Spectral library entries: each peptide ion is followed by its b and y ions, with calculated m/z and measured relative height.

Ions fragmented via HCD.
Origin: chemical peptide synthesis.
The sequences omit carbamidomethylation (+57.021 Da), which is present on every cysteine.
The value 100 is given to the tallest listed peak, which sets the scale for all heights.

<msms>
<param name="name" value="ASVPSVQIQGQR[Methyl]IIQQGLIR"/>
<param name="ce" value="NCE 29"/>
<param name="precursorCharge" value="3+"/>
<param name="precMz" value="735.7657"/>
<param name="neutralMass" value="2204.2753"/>
<peak_mz>159.076 258.145 648.399 712.428 714.426 768.970 827.510 833.000 882.534 926.050 974.576 1024.110</peak_mz>
<abundance>2.0 1.0 5.0 10.0 1.0 10.0 1.0 21.0 11.0 17.0 100.0 2.0</abundance>
<ion>"b2" "b3" "y11^2" "y12^2" "y6" "y13^2" "y7" "y14^2" "y15^2" "y16^2" "y17^2" "y18^2"</ion>
</msms>

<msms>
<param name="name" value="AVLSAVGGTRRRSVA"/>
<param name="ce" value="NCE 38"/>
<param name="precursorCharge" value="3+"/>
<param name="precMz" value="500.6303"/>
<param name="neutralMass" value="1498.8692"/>
<peak_mz>171.113 284.197 371.229 372.733 432.257 480.278 529.812 565.331 608.847 655.377 656.384 665.389 714.923</peak_mz>
<abundance>34.0 3.0 2.0 1.0 3.0 7.0 9.0 20.0 92.0 2.0 21.0 100.0 5.0</abundance>
<ion>"b2" "b3" "b4" "y6^2" "y4" "y9^2" "y10^2" "y11^2" "y12^2" "b8" "b13^2" "y13^2" "y14^2"</ion>
</msms>

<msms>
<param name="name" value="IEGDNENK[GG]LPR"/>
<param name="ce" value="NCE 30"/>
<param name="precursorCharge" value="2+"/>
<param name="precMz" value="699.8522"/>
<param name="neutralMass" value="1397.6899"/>
<peak_mz>175.119 243.134 272.172 300.155 385.256 415.182 435.743 492.765 550.278 578.789 627.394 643.310 658.268 741.437 772.311 870.479 984.522 1014.449 1099.549 1127.533 1156.571 1285.613</peak_mz>
<abundance>10.0 38.0 100.0 8.0 36.0 7.0 1.0 7.0 4.0 24.0 18.0 24.0 4.0 38.0 4.0 22.0 35.0 8.0 14.0 8.0 94.0 16.0</abundance>
<ion>"y1" "b2" "y2" "b3" "y3" "b4" "y6^2" "y7^2" "y8^2" "y9^2" "y4" "y10^2" "b6" "y5" "b7" "y6" "y7" "b8" "y8" "b9" "y9" "y10"</ion>
</msms>